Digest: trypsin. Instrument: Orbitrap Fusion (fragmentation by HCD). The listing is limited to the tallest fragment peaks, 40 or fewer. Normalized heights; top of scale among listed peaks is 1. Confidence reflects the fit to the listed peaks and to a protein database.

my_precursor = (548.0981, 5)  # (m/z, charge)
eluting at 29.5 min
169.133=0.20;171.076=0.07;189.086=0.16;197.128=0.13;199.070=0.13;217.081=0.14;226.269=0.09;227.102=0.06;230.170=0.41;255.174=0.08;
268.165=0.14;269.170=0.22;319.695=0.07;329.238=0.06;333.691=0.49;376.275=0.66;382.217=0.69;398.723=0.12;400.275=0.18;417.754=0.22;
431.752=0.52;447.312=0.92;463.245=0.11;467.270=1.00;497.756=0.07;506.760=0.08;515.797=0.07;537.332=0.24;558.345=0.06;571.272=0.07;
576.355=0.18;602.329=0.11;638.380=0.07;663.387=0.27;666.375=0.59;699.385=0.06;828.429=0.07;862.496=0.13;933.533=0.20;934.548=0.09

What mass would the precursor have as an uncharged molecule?
2735.454 Da; that is (m/z − 1.00728) times 5.

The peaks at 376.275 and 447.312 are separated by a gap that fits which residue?
Peak-to-peak difference 71.037; matches alanine (A), residue mass 71.037.

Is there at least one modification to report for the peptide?
Reportable modification: yes; a TMT 6/10/11-plex tag on the N-terminus, a TMT 6/10/11-plex tag on K12 and a TMT 6/10/11-plex tag on K19.

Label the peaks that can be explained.
376.275 -> y1, 447.312 -> y2, 576.355 -> y3, 663.387 -> y4, 329.238 -> b1, 400.275 -> b2, 537.332 -> b3, 269.170 -> b3++, 666.375 -> b4, 333.691 -> b4++, 382.217 -> b5++, 862.496 -> b6, 431.752 -> b6++, 933.533 -> b7, 467.270 -> b7++, 515.797 -> b8++, 558.345 -> y3-H2O, 638.380 -> a4, 169.133 -> int PV-CO, 189.086 -> int ES-CO, 197.128 -> int PV, 199.070 -> int ES-H2O, 217.081 -> int ES, 227.102 -> int EP, 268.165 -> int PVA, 602.329 -> int EDK[TMT6plex], 699.385 -> int PEDK[TMT6plex], 828.429 -> int PEDK[TMT6plex]E, 230.170 -> tag ion

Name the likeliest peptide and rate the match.
[TMT6plex]-VAHEPVAPPEDK[TMT6plex]ESESEAK[TMT6plex]
Posterior probability: 99%

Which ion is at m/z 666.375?
The peak at m/z 666.375 is assigned to b4, which represents the first 4 residues (VAHE), charge 1+.